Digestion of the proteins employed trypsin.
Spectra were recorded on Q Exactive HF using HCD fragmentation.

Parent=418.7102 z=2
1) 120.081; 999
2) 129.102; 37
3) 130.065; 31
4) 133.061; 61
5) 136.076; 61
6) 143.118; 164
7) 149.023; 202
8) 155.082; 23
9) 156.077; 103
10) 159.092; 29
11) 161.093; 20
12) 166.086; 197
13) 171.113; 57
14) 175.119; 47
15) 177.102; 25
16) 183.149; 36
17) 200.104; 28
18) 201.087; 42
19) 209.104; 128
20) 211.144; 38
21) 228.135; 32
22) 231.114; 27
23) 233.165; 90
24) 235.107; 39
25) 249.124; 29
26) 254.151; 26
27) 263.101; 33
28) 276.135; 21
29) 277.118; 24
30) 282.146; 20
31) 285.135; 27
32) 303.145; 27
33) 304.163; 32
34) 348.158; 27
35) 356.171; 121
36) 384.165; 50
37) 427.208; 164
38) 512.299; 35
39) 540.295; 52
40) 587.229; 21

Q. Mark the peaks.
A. 166.086: y1 +F, 209.104: b2 +AH, 356.171: b3 +F, 427.208: b4 +A, 540.295: b5 +I, 512.299: a5, 285.135: internal HF, 120.081: imm. F

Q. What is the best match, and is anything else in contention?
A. AHFAIMF [95%]